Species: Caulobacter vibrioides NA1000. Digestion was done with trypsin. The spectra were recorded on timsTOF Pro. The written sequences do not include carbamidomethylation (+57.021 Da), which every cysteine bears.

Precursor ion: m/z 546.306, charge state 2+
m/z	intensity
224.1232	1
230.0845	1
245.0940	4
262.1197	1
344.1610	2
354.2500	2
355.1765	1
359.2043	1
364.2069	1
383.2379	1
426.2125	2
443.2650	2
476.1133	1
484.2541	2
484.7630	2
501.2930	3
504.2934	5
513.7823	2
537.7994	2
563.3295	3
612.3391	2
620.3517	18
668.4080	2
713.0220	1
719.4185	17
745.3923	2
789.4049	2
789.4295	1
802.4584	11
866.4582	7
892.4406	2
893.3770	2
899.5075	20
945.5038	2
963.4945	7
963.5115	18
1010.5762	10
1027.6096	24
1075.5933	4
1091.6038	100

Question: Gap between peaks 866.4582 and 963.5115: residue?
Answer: The residue matching the gap of 97.0533 is proline (P), residue mass 97.0528.

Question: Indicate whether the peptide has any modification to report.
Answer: Yes. Reportable: oxidation on M3.

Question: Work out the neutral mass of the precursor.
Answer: 1090.597 Da = 2 × (m/z − 1.00728).

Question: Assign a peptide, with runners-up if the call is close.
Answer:
  KPM(ox)VGFIAGR, probability 0.99

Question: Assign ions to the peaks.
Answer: {"y5+": 563.3295, "y6+ +G": 620.3517, "y7+ +V": 719.4185, "y8+ +M(ox)": 866.4582, "y9+ +P": 963.5115, "b7+": 789.4295, "y8-CH4SO+": 802.4584, "y9-CH4SO+": 899.5075, "b3-H2O+": 355.1765, "parent-NH3++": 537.7994, "parent+": 1091.6038, "internal PM(ox)V": 344.1610}

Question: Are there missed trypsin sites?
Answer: No missed sites.

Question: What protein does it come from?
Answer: Succinate--CoA ligase [ADP-forming] subunit alpha (sucD, A0A0H3C3C4), residues 232 to 241.

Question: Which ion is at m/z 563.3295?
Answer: m/z 563.3295 is labelled y5+, which refers to the last 5 residues (FIAGR), charge 1+.

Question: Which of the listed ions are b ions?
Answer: b7.